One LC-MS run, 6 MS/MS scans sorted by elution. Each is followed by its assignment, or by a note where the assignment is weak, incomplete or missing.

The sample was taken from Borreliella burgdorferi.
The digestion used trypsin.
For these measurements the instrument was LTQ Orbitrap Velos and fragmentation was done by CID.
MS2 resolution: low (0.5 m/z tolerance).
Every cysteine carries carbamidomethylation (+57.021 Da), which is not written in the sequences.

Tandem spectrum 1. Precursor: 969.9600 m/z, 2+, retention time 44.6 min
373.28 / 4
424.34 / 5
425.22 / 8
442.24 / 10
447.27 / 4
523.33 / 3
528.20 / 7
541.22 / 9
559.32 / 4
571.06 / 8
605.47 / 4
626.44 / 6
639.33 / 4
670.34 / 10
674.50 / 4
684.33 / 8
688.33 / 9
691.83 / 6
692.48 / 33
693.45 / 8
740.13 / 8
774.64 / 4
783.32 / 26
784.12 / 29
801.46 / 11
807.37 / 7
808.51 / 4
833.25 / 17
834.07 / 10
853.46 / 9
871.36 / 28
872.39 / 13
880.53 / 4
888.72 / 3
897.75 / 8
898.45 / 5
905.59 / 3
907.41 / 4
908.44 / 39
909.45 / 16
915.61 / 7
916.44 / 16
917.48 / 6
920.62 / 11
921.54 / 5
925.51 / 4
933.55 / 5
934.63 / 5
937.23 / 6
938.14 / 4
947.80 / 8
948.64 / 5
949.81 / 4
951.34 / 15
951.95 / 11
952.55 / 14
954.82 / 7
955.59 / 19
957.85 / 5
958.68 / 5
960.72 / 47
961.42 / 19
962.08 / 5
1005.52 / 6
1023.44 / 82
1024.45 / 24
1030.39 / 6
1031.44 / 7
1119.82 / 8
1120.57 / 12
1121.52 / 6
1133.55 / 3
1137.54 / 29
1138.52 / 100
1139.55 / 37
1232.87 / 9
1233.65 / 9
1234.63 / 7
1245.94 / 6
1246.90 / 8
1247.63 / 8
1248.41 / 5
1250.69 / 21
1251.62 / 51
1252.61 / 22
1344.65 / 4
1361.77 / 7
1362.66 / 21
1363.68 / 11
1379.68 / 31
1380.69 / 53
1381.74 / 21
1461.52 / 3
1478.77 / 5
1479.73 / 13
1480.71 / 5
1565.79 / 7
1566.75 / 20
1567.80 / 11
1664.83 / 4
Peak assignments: b4 373.28 | b5-H2O 442.24 | y4 447.27 | b6-H2O 541.22 | b6 559.32 | y6 605.47 | y12++ 626.44 | b7-H2O 670.34 | b7 688.33 | y7 692.48 | y7 M+1 693.45 | b8-H2O 783.32 | y15++ 784.12 | b8 801.46 | y8 807.37 | y8 M+1 808.51 | b9-H2O 898.45 | y9 908.44 | y9 M+1 909.45 | b9 916.44 | b9 M+1 917.48 | parent-H2O++ 960.72 | y10-H2O 1005.52 | y10 1023.44 | y10 M+1 1024.45 | b10 1031.44 | y11-H2O 1120.57 | y11 1138.52 | y11 M+1 1139.55 | y12-H2O 1233.65 | b12 1247.63 | y12 1251.62 | y12 M+1 1252.61 | y13-H2O 1362.66 | y13-H2O M+1 1363.68 | y13 1380.69 | y13 M+1 1381.74 | y14 1479.73 | y14 M+1 1480.71 | y15 1566.75 | y15 M+1 1567.80 | b17 1664.83
Candidate: SGEVSVELN[+0.9840]DTDSSAATKK, confident, 99%

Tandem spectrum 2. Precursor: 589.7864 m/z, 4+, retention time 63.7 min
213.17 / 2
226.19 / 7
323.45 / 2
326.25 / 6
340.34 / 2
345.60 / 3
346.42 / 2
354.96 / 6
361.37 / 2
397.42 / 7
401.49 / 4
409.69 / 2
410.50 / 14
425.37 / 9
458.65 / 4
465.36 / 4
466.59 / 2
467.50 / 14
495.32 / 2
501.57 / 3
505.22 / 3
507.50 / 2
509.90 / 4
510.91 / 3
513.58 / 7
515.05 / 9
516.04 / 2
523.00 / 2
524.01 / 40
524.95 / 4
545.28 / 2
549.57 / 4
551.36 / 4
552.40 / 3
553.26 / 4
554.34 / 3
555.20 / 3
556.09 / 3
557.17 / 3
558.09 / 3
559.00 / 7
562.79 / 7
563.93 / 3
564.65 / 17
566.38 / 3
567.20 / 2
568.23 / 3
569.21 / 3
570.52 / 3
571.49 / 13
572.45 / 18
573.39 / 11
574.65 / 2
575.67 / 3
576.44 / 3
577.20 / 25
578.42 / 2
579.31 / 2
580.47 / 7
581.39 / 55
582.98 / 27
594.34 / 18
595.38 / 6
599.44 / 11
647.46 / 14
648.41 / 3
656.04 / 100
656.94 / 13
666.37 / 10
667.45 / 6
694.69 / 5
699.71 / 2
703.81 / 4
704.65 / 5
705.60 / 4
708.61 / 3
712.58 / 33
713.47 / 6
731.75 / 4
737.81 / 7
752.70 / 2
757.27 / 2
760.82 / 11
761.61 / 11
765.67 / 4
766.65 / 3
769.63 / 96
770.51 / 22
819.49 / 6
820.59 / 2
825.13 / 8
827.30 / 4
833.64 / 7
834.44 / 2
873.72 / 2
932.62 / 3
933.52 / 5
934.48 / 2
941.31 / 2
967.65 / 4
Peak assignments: b7++ 410.50 | b4 465.36 | b8++ 467.50 | b9-H2O++ 515.05 | b9++ 524.01 | y4 551.36 | b14+++ 564.65 | b10-H2O++ 571.49 | b5 594.34 | b5 M+1 595.38 | y9++ 599.44 | y10++ 656.04 | y5 666.37 | y5 M+1 667.45 | y11++ 712.58 | y12-NH3++ or y12-H2O++ 760.82 | y12++ 769.63 | b7 819.49 | b7 M+1 820.59 | b8 933.52 | b8 M+1 934.48
Candidate: HLVDEPQNLIKQN[+0.9840]CDQFEK, tentative, 45%; or HLVDEPQNLIKQNCDQ[+0.9840]FEK, tentative, 40%; or HLVDEPQNLIKQ[+0.9840]NCDQFEK, doubtful, 10%

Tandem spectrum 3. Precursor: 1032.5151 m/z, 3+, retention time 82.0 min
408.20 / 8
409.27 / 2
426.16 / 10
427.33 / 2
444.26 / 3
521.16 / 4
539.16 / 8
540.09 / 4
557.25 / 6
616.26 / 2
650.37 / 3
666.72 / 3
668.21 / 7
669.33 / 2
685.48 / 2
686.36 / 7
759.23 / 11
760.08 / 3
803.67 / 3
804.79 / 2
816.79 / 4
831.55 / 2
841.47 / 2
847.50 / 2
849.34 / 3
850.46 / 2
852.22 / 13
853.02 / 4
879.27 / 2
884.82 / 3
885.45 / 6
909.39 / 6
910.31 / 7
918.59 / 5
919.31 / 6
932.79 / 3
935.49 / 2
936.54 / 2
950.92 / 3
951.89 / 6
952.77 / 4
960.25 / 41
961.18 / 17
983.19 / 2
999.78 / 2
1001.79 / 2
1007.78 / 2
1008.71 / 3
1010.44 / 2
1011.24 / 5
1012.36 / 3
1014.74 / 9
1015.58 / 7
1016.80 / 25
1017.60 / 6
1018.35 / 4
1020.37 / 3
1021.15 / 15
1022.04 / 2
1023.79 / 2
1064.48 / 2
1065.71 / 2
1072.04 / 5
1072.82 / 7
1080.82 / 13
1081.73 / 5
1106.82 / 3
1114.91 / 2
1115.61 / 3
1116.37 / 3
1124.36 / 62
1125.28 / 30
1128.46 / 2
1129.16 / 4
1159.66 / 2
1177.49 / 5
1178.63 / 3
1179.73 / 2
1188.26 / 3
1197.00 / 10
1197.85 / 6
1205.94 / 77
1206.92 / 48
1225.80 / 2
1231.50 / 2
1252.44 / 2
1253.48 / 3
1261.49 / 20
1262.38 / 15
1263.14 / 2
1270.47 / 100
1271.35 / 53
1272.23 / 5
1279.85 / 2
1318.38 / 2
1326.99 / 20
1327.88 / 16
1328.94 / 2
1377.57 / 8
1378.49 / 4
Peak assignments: b5-H2O 426.16 | b5-H2O M+1 427.33 | b6 557.25 | b7 686.36 | y14++ 759.23 | b8 849.34 | b8 M+1 850.46 | y16++ 852.22 | y18++ 960.25 | y19++ 1016.80 | y20++ 1080.82 | y21++ 1124.36 | b11 1177.49 | b11 M+1 1178.63 | y22++ 1205.94 | b12-NH3 or y23-H2O++ 1261.49 | y23++ 1270.47 | y24++ 1326.99
Candidate: SN[-17.0265]GTTLEYSQITDADNATKAVETLKNSIK, leaning, 70%; or other, doubtful, 30%

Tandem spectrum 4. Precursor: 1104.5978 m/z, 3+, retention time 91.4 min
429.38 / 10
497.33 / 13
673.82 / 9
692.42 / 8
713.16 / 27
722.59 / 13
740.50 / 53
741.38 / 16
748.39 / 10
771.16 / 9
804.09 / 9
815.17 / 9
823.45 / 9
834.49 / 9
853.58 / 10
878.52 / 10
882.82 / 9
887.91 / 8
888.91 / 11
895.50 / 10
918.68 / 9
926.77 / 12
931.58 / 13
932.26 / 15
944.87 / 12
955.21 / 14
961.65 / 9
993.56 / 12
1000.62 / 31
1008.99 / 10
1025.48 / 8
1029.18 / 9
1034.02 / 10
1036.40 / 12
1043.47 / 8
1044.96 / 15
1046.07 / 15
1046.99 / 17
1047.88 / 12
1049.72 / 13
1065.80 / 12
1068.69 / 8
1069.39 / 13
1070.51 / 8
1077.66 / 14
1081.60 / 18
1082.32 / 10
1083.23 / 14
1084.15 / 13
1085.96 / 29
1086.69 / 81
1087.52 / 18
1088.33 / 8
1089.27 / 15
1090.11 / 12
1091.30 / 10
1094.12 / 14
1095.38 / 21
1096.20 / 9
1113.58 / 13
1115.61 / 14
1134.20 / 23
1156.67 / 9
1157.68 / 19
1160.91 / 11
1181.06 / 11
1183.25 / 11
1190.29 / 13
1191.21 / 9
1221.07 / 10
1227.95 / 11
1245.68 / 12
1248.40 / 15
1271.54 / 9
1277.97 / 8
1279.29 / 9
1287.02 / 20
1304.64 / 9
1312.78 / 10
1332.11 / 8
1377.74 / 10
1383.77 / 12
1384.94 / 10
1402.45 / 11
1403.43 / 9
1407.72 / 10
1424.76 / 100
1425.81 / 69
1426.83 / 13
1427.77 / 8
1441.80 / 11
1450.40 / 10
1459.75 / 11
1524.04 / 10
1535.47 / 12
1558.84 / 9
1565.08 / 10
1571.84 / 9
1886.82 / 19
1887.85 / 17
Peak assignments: y4 429.38 | y13++ 713.16 | y7 740.50 | y7 M+1 741.38 | y8 853.58 | b17++ 887.91 | b8 931.58 | b18++ 944.87 | y9 1000.62 | b20++ 1043.47 | y10 or b10-H2O 1113.58 | b22++ 1156.67 | b12-H2O 1271.54 | b24++ 1287.02 | y25++ 1312.78 | y13 1424.76 | y13 M+1 1425.81 | b14-H2O or y27++ 1441.80 | b14 1459.75 | b15 1558.84
Candidate: VDTDKEQDISSAIGVQ[+0.9840]SLPTILFIPVDGKPK, tentative, 55%; or VDTDKEQDISSAIGVQSLPTILFIPVDGKPK at M+1, doubtful, 30%; or VDTDKEQ[+0.9840]DISSAIGVQSLPTILFIPVDGKPK, doubtful, 5%

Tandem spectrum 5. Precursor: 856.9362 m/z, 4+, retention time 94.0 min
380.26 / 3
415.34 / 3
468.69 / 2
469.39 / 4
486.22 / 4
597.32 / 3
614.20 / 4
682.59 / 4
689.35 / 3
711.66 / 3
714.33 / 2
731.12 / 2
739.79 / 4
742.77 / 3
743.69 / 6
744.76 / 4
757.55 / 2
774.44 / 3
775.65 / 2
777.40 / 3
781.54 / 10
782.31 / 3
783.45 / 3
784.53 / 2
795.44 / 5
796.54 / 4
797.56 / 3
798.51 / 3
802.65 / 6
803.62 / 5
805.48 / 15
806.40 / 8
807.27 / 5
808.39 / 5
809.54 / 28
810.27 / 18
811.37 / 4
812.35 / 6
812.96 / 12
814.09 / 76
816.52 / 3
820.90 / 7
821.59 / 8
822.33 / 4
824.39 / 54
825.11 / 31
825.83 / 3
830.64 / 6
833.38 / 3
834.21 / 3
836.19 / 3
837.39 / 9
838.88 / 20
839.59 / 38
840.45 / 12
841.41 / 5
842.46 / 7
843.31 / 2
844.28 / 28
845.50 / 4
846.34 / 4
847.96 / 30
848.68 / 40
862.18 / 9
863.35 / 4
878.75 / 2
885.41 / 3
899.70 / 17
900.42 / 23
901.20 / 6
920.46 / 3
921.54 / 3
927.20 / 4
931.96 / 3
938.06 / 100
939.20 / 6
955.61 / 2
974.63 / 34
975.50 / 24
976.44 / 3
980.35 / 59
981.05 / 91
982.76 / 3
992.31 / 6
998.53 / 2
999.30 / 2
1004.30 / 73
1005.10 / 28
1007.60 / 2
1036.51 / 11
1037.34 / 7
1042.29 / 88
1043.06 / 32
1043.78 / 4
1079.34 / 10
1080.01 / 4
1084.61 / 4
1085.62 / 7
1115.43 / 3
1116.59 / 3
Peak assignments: b5 486.22 | b6 614.20 | y7 689.35 | y21+++ 781.54 | y22+++ 805.48 | y15++ 812.96 | y23+++ or b8-NH3 824.39 | y24+++ or y16++ 862.18 | b17++ or y9-NH3 900.42 | y10 974.63 | y10 M+1 975.50 | y27+++ 980.35 | y28+++ 1004.30 | y29+++ 1042.29
Candidate: GDQNAQNLLGADFVKEVFNFNKGDISSPIASK at M+1, fairly confident, 90%; or GDQNAQN[+0.9840]LLGADFVKEVFNFNKGDISSPIASK, doubtful, 5%

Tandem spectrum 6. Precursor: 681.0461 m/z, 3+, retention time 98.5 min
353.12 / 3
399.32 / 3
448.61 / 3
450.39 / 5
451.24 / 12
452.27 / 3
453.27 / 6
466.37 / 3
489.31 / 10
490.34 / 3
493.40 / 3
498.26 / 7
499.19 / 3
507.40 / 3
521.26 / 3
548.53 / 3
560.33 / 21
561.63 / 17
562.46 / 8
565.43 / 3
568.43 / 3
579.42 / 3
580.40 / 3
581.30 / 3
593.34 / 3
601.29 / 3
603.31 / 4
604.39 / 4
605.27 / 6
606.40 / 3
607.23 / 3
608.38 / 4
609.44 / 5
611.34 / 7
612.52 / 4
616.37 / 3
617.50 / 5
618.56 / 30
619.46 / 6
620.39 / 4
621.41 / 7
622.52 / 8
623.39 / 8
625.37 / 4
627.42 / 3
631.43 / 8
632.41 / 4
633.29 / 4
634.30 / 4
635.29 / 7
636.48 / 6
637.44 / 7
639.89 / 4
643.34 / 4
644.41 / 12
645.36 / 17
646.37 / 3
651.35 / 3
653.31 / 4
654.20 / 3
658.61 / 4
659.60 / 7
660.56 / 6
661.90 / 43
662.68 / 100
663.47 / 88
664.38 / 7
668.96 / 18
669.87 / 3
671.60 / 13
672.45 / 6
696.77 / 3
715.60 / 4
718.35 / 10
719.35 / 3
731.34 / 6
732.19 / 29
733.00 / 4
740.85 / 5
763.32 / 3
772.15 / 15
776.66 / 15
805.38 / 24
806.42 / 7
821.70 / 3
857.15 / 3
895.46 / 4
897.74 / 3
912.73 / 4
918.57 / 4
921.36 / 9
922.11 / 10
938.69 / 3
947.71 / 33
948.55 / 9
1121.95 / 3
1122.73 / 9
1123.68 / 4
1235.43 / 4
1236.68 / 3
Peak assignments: b4 399.32 | y4 489.31 | y4 M+1 490.34 | b5 498.26 | y5 560.33 | b6 611.34 | b6 M+1 612.52 | b12++ 618.56 | y6 631.43 | y6 M+1 632.41 | b13++ 661.90 | y7 718.35 | y7 M+1 719.35 | b15-H2O++ 732.19 | y15++ 772.15 | b16++ 776.66 | y8 805.38 | y8 M+1 806.42 | b9 895.46 | y9 918.57 | y18++ 921.36 | b19++ 947.71 | b11 1122.73 | b11 M+1 1123.68
Candidate: VVEAVINAVNLISSAADQVK at M+1, leaning, 80%; or VVEAVINAVN[+0.9840]LISSAADQVK, doubtful, 5%